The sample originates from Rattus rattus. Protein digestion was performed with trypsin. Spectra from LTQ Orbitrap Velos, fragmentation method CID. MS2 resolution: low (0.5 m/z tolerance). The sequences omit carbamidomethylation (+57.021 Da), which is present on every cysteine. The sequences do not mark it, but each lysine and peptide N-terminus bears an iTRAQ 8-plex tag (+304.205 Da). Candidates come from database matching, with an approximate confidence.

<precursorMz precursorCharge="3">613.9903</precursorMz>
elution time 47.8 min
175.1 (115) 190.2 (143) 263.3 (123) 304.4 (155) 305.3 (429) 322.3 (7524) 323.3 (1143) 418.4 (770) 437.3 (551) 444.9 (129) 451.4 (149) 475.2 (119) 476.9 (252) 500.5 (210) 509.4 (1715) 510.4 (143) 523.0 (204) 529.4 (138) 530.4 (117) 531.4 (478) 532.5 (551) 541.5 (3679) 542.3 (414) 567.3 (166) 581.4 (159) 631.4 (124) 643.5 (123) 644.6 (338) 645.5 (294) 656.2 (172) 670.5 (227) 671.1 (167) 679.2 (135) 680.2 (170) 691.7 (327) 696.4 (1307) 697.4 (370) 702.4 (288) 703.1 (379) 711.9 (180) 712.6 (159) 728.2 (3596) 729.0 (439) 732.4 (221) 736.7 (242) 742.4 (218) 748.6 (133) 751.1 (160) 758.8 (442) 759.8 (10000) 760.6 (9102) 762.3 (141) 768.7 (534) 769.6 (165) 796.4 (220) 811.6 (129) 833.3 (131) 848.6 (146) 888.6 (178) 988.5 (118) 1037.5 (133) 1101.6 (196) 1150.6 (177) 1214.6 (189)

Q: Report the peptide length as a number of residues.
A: Number of residues: 12.

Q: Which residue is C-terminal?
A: Arginine (R)

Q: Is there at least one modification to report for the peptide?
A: Yes, this peptide carries oxidation on M8.

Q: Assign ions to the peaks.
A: [(759.8, "b10(2+)"), (322.3, "y2"), (541.5, "y8(2+)"), (418.4, "b1"), (437.3, "y3"), (532.5, "y8-18(2+)"), (531.4, "b2"), (305.3, "y2-17"), (644.6, "b3"), (476.9, "y7(2+)"), (796.4, "y6"), (523.0, "b6(2+)")]

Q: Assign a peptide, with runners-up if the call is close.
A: {"LLLDERPM[Oxidation]DDFR": "firm"}